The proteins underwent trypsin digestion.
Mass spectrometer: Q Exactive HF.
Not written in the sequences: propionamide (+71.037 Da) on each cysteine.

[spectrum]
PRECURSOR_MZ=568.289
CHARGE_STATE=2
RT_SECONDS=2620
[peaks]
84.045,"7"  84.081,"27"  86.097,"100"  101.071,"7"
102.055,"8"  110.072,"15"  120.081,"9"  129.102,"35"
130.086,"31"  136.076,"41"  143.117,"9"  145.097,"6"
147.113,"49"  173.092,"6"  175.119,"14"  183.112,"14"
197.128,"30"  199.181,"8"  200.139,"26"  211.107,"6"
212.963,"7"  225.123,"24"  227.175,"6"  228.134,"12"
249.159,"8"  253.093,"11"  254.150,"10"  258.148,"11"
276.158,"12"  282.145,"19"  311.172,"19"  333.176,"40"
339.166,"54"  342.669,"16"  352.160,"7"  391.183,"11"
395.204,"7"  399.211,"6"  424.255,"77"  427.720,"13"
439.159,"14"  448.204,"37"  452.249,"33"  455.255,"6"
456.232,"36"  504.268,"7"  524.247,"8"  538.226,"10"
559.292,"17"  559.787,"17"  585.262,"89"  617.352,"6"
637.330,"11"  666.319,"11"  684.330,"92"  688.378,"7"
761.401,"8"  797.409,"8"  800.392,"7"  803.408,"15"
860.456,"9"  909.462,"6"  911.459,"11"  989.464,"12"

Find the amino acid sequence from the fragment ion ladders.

The 2+ precursor at m/z 568.289 corresponds to a neutral mass of 1134.563 Da.

y ladder as read from the C-terminus, with water plus a proton (19.018) as the base:
y1 147.113: +128.095 = K
y2 276.158: +129.045 = E
y3 333.176: +57.018 = G
y4 448.204: +115.028 = D
y5 585.262: +137.058 = H
y6 684.330: +99.068 = V
y7 797.409: +113.079 = L/I
y ion 911.459: +114.050 = maybe N, or G + G
From: last y ion; to: whole peptide (MH+); difference: 224.11 = a stretch that the mass alone does not identify

Starting from a proton (1.007), the b series reads from the N-terminus:
b ion 225.123: +224.116 = a stretch that the mass alone does not identify
b ion 282.145: +57.022 = G
b ion 339.166: +57.021 = G
b ion 452.249: +113.083 = L/I
b ion 688.378: +236.129 = a mass that would fit H + V
b ion 803.408: +115.030 = D
b ion 989.464: +186.056 = a mass that would fit A + D, or E + G
From the final b ion to the whole peptide (MH+ minus water): 128.10 = K

These singly charged ions give only part of the sequence: [224.116 Da]GGLVHDGEK. L is written for L/I.

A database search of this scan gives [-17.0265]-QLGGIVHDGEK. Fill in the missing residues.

The gap of 224.116 is [-17.0265]-QL, calculated 224.116.
The peptide's calculated mass is 1134.567 Da.

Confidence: 99%
Annotated peaks: 86.097 is Imm-L/I, 684.330 is y6, 585.262 is y5, 424.255 is a5, 339.166 is b4, 147.113 is y1, 333.176 is y3, 448.204 is y4, 456.232 is y9++, 129.102 is y1-H2O, 452.249 is b5, 130.086 is y1-NH3, 197.128 is a2, 84.081 is Imm-K-NH3, 225.123 is b2, 311.172 is a4, 282.145 is b3, 559.292 is precursor-H2O++, 342.669 is y6++, 803.408 is b8, 110.072 is Imm-H, 439.159 is HDGE internal, 427.720 is y8++, 228.134 is LGG internal, 989.464 is b10, 276.158 is y2, 258.148 is y2-H2O, 253.093 is HD internal, 911.459 is y9, 666.319 is y6-H2O, 254.150 is a3, 797.409 is y7, 102.055 is Imm-E, 352.160 is VHD internal, 84.045 is a1, 101.071 is Imm-Q, 688.378 is b7, 399.211 is y7++